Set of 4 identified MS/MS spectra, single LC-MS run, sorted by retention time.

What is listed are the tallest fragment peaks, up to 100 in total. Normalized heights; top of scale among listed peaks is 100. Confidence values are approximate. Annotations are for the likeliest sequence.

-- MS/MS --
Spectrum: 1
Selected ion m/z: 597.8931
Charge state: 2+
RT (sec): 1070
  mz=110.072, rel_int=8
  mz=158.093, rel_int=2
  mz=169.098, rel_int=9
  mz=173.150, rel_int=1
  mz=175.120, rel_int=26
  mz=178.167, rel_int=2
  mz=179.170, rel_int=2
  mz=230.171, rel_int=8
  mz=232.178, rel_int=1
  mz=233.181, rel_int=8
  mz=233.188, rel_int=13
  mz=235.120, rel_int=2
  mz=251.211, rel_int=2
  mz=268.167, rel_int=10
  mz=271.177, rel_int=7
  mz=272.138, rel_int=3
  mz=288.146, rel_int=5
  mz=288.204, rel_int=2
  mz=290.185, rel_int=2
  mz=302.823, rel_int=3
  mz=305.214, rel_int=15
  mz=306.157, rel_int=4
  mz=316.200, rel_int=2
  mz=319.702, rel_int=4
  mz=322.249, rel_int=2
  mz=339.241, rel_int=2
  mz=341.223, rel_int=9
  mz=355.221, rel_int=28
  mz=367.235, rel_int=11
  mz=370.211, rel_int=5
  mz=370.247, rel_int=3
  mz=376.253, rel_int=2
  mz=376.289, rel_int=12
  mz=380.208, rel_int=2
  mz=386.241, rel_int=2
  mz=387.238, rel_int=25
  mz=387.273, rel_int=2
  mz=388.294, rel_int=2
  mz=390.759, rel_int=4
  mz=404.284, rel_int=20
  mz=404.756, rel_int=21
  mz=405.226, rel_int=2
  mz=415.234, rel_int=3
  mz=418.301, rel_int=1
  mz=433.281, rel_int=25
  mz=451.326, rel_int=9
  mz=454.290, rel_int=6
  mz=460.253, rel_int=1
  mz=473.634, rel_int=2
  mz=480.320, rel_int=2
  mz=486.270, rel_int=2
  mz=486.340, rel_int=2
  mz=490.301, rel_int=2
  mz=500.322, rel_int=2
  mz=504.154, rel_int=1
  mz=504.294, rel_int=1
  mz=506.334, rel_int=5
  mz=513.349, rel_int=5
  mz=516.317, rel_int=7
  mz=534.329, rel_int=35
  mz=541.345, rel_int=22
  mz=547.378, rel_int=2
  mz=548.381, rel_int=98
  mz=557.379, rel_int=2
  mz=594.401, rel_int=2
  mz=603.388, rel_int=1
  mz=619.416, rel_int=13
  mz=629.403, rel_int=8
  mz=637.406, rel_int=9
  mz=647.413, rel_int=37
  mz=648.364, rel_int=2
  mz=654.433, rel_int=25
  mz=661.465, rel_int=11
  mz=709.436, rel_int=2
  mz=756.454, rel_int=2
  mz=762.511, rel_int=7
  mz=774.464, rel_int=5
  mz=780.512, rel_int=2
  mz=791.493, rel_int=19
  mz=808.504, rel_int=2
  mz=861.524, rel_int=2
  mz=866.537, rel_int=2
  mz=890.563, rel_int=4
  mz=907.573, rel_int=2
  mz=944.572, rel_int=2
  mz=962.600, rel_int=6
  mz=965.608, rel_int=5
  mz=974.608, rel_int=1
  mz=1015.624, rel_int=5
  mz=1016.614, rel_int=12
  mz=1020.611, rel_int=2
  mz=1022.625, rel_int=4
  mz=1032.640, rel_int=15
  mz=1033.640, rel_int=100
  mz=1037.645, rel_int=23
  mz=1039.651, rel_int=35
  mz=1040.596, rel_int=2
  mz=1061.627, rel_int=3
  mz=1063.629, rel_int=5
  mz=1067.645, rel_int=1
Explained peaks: y1 +R = 175.120 | y2 +I = 288.204 | y3 +V = 387.273 | y4 +V = 486.340 | y5 +A = 557.379 | y6 +P = 654.433 | y7 +H = 791.493 | b1 +[+304.2071]-V = 404.284 | b2 +H = 541.345 | b4 +PA = 709.436 | b4++ = 355.221 | b5 +V = 808.504 | b5++ = 404.756 | b6 +V = 907.573 | b6++ = 454.290 | y1-NH3 = 158.093 | y2-NH3 = 271.177 | y3-NH3 = 370.247 | y6-NH3 = 637.406 | y7-NH3 = 774.464 | a1 = 376.289 | a2 = 513.349 | a5 = 780.512 | internal PAV = 268.167 | internal HPA = 306.157 | internal PAVV = 367.235 | internal HPAV = 405.226 | internal PAVVI = 480.320 | immonium H = 110.072 | tag ion = 305.214
Potential peptides: {"[+304.2071]-VHPAVVIR": "fairly confident"}
Elemental formula: C49[13C]7H96N14[15N]2O12
Error: +12.3 ppm
Measured neutral mass: 1193.772 Da

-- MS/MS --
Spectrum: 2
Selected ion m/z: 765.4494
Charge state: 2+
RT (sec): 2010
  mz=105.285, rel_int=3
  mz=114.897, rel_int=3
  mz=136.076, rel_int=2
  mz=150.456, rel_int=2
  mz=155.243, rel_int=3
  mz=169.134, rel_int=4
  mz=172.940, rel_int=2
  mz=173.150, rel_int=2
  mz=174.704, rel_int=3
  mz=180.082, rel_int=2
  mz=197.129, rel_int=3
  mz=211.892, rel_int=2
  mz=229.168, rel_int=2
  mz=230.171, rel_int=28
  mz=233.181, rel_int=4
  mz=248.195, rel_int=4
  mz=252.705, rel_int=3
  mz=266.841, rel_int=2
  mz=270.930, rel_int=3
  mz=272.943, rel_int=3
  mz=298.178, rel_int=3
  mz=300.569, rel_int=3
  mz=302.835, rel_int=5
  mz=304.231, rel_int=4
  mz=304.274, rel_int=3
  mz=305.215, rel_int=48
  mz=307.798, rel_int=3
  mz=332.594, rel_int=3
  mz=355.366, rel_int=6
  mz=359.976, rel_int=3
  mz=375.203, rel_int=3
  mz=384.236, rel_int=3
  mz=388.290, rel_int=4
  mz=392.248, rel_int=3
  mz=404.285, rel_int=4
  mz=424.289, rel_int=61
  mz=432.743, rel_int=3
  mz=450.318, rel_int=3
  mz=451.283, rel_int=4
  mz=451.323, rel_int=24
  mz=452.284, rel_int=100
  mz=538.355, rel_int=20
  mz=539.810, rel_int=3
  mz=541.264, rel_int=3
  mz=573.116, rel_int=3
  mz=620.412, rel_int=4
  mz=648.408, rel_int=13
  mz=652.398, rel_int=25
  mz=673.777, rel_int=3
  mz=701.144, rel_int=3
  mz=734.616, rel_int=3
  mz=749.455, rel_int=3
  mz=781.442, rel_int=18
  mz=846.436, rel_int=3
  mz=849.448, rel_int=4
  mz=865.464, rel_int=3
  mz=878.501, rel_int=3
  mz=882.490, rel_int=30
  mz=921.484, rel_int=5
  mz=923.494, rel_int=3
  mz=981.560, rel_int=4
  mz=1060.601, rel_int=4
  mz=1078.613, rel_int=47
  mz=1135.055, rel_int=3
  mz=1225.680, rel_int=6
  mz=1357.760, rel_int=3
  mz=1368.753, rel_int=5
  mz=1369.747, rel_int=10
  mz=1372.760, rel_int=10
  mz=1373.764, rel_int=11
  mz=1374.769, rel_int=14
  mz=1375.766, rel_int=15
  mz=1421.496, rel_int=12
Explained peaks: y1 +K[+304.2071] = 451.323 | y2 +S = 538.355 | y3 +N = 652.398 | y4 +E = 781.442 | y5 +T = 882.490 | y6 +V = 981.560 | y7 +P = 1078.613 | y7++ = 539.810 | b1 +[+304.2071]-F = 452.284 | b3 +PV = 648.408 | b4 +T = 749.455 | b5 +E = 878.501 | y5-NH3 = 865.464 | y5-H2O++ = 432.743 | y7-H2O = 1060.601 | a1 = 424.289 | a3 = 620.412 | internal PV-CO = 169.134 | internal PV = 197.129 | internal PVT = 298.178 | internal PVTEN = 541.264 | tag ion = 305.215
Potential peptides: {"[+304.2071]-FPVTENSK[+304.2071]": "confident"}
Elemental formula: C57[13C]14H114N12[15N]4O20
Error: +6.3 ppm
Measured neutral mass: 1528.884 Da

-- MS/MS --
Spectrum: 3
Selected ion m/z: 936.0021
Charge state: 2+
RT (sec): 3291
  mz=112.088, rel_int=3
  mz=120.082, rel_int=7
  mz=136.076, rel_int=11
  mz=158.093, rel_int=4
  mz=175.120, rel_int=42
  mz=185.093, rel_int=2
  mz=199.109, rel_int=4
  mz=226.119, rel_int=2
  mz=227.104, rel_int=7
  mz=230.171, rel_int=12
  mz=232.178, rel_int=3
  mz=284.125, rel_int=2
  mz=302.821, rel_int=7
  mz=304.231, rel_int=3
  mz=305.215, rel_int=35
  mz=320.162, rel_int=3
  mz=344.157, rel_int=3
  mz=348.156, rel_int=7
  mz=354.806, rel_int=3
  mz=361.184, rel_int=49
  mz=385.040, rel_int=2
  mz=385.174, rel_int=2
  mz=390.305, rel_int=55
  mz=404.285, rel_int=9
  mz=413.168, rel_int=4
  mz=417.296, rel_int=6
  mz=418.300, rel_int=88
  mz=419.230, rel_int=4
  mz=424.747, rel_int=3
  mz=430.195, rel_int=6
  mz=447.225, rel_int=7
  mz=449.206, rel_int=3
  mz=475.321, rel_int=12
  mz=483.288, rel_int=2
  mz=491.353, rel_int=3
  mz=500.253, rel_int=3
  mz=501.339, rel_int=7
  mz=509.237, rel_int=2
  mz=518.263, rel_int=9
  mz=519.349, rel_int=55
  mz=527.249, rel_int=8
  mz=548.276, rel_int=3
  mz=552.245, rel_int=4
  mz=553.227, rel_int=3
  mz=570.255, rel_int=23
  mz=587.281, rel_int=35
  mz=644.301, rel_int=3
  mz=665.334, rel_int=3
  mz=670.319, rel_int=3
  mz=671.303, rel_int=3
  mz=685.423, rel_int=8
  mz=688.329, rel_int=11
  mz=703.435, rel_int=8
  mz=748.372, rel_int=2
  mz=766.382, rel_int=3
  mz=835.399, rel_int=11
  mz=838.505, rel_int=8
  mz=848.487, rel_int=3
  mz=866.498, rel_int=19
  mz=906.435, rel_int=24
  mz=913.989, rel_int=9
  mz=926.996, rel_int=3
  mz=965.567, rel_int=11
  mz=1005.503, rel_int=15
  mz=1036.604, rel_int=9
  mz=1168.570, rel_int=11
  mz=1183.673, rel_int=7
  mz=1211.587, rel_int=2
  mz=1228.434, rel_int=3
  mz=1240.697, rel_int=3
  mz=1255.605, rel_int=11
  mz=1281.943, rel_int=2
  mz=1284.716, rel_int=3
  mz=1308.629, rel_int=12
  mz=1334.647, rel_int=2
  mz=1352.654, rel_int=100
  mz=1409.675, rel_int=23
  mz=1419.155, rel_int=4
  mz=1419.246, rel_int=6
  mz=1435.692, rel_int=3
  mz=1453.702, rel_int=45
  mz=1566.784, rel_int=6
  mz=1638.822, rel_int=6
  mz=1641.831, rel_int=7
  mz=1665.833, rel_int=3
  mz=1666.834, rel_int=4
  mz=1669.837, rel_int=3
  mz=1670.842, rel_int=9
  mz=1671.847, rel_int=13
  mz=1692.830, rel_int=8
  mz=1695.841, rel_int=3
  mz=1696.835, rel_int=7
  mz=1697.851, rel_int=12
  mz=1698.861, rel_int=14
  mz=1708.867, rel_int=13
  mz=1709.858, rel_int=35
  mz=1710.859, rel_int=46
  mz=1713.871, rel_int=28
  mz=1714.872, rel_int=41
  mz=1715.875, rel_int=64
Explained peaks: y1 +R = 175.120 | y3 +GE = 361.184 | y5 +PE = 587.281 | y6 +T = 688.329 | y7 +F = 835.399 | y8 +A = 906.435 | y9 +V = 1005.503 | y10 +Y = 1168.570 | y11 +S = 1255.605 | y12 +P = 1352.654 | y13 +T = 1453.702 | b1 +[+304.2071]-I = 418.300 | b2 +T = 519.349 | b4 +PS = 703.435 | b5 +Y = 866.498 | b6 +V = 965.567 | b7 +A = 1036.604 | b8 +F = 1183.673 | b9 +T = 1284.716 | y1-NH3 = 158.093 | y3-NH3 = 344.157 | y5-NH3 = 570.255 | y6-H2O = 670.319 | y6-NH3 = 671.303 | y12-H2O = 1334.647 | y13-H2O = 1435.692 | b2-H2O = 501.339 | b4-H2O = 685.423 | b5-H2O = 848.487 | a1 = 390.305 | a2 = 491.353 | a5 = 838.505 | precursor-H2O++ = 926.996 | internal PS = 185.093 | internal TP = 199.109 | internal PE = 227.104 | internal PEG = 284.125 | internal AFT = 320.162 | internal PSY = 348.156 | internal TPEG = 385.174 | internal PEGE = 413.168 | internal VAFT = 419.230 | internal PSYV = 447.225 | internal TPSY = 449.206 | internal PSYVA = 518.263 | internal PSYVAF = 665.334 | immonium R-NH3 = 112.088 | immonium F = 120.082 | immonium Y = 136.076 | tag ion = 305.215
Potential peptides: {"[+304.2071]-ITPSYVAFTPEGER": "confident"}
Elemental formula: C79[13C]7H132N18[15N]2O26
Error: +5.3 ppm
Measured neutral mass: 1869.990 Da

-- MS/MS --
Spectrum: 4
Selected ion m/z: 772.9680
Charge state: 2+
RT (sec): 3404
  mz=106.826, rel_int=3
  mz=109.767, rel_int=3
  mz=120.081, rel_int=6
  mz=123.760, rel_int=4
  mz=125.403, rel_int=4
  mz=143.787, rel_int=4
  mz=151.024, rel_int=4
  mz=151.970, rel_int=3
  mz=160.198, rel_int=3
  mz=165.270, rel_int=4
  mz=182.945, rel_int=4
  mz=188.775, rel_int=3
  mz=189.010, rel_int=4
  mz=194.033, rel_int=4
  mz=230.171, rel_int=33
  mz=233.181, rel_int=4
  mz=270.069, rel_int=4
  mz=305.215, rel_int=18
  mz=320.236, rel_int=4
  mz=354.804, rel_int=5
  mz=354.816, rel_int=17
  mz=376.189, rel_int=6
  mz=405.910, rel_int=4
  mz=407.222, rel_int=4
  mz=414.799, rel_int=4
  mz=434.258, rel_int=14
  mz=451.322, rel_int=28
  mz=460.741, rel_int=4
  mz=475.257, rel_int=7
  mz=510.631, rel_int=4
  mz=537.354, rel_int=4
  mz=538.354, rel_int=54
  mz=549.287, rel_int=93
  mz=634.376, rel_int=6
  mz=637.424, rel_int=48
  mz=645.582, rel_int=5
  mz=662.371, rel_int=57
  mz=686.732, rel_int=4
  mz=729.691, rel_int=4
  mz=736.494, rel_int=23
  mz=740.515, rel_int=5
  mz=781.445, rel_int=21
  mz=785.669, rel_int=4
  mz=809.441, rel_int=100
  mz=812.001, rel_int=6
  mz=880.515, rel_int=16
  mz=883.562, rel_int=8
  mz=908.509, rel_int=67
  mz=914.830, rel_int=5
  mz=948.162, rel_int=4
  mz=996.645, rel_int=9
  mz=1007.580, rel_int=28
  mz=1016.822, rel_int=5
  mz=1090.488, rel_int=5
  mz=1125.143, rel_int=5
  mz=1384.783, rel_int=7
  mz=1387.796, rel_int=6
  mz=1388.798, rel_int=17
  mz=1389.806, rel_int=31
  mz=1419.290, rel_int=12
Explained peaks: y1 +K[+304.2071] = 451.322 | y2 +S = 538.354 | y3 +V = 637.424 | y4 +V = 736.494 | y5 +F = 883.562 | y6 +L = 996.645 | b1 +[+304.2071]-E = 434.258 | b2 +D = 549.287 | b3 +L = 662.371 | b4 +F = 809.441 | b5 +V = 908.509 | b6 +V = 1007.580 | a3 = 634.376 | a4 = 781.445 | a5 = 880.515 | internal DLF = 376.189 | internal DLFV = 475.257 | immonium F = 120.081 | tag ion = 305.215
Potential peptides: {"[+304.2071]-EDLFVVSK[+304.2071]": "confident"}
Elemental formula: C59[13C]14H119N11[15N]4O20
Error: +7.0 ppm
Measured neutral mass: 1543.921 Da

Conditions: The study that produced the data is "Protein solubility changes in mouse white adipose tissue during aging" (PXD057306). Organism(s): Mus musculus. Conditions of this sample: run type: fraction series; material: white adipose tissue; fraction: basic pH reverse phase fraction 34. Cleavage enzyme: trypsin. Instrument: Q Exactive HF (fragmentation by HCD).